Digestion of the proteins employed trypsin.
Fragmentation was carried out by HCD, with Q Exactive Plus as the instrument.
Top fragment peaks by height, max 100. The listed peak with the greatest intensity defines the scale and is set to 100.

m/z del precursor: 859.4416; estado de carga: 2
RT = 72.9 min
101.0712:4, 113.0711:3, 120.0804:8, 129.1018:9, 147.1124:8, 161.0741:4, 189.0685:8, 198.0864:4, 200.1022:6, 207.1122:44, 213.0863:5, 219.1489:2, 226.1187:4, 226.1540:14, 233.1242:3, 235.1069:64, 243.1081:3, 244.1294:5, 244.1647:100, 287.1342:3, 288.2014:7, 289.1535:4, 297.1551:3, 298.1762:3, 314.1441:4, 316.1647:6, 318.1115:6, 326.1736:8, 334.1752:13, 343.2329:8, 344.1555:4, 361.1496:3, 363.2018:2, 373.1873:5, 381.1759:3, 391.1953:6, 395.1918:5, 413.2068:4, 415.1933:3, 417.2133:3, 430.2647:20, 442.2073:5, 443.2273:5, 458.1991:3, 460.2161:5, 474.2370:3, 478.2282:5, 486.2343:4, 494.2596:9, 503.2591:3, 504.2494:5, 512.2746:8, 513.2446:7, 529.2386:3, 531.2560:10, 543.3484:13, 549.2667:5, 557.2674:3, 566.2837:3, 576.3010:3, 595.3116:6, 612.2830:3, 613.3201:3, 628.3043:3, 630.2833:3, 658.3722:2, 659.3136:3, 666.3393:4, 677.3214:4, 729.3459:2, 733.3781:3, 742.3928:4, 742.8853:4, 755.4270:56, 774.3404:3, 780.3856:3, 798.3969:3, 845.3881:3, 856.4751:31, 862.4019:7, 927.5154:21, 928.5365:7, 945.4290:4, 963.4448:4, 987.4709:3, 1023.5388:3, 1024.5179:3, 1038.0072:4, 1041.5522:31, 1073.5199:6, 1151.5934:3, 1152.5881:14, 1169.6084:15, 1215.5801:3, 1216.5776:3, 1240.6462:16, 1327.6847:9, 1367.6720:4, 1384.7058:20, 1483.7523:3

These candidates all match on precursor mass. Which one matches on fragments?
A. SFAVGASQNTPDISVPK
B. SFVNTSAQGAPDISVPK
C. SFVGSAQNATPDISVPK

The answer is C, SFVGSAQNATPDISVPK.

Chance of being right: 99%
Marked peaks:
| m/z | ion |
|---|---|
| 101.0712 | immonium Q |
| 120.0804 | immonium F |
| 129.1018 | y_1-H2O |
| 147.1124 | y_1 |
| 200.1022 | internal-AQ |
| 207.1122 | a_2 |
| 213.0863 | internal-PD |
| 226.1187 | internal-VGS-H2O |
| 226.1540 | y_2-H2O |
| 235.1069 | b_2 |
| 243.1081 | internal-QN |
| 244.1294 | internal-VGS |
| 244.1647 | y_2 |
| 287.1342 | internal-SAQ |
| 314.1441 | internal-AQN |
| 316.1647 | b_3-H2O |
| 334.1752 | b_3 |
| 343.2329 | y_3 |
| 344.1555 | internal-GSAQ |
| 363.2018 | a_4 |
| 373.1873 | b_4-H2O |
| 391.1953 | b_4 |
| 415.1933 | internal-QNAT |
| 430.2647 | y_4 |
| 460.2161 | b_5-H2O |
| 478.2282 | b_5 |
| 512.2746 | y_10-H2O(2+) |
| 531.2560 | b_6-H2O |
| 543.3484 | y_5 |
| 549.2667 | b_6 |
| 576.3010 | y_11-H2O(2+) |
| 658.3722 | y_6 |
| 659.3136 | b_7-H2O |
| 677.3214 | b_7 |
| 733.3781 | y_15-H2O(2+) |
| 742.3928 | y_15(2+) |
| 755.4270 | y_7 |
| 774.3404 | b_8-NH3 |
| 856.4751 | y_8 |
| 862.4019 | b_9 |
| 927.5154 | y_9 |
| 945.4290 | b_10-H2O |
| 963.4448 | b_10 |
| 1023.5388 | y_10-H2O |
| 1024.5179 | y_10-NH3 |
| 1041.5522 | y_10 |
| 1151.5934 | y_11-H2O |
| 1152.5881 | y_11-NH3 |
| 1169.6084 | y_11 |
| 1240.6462 | y_12 |
| 1327.6847 | y_13 |
| 1367.6720 | y_14-NH3 |
| 1384.7058 | y_14 |
| 1483.7523 | y_15 |